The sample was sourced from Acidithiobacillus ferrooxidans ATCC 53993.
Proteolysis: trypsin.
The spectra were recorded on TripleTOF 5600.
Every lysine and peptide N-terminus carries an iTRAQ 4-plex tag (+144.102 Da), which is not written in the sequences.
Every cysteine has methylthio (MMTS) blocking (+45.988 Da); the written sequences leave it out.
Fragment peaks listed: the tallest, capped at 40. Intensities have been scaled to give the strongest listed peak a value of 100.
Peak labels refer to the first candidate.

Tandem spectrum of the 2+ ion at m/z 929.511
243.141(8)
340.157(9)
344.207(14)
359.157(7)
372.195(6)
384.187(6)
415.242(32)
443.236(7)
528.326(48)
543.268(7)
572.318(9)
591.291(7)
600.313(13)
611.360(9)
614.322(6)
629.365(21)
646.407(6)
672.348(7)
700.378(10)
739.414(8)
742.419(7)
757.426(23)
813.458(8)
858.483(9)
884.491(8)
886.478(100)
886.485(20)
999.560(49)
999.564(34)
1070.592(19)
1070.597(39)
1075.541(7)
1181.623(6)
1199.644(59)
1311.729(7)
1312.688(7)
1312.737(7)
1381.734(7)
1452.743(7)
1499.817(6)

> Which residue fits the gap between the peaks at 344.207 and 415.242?
The difference is 71.035, which corresponds to alanine (A), residue mass 71.037.

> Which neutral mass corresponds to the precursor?
M = (m/z − 1.00728) × 2 = 1857.007 Da.

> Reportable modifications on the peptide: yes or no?
None.

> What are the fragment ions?
344.207: b2
359.157: internal-TQE
415.242: b3
528.326: b4
611.360: b5-H2O
629.365: b5
739.414: b6-H2O
757.426: b6
858.483: a7
886.478: b7
999.560: b8
1070.597: b9
1181.623: b10-H2O
1199.644: b10
1312.688: y14-H2O
1312.737: b11
1381.734: b12-H2O

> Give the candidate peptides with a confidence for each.
* QAAITQEIAEISAGAAAV - 99%

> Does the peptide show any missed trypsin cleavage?
There are none.

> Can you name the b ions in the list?
b2, b3, b4, b5, b6, b7, b8, b9, b10 and b11.

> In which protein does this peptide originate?
ATP synthase gamma chain (atpG, B5ER43), residues 271 to 288.

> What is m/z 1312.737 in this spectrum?
mz=1312.737; ion=b11; description=the first 11 residues (QAAITQEIAEI), charge 1+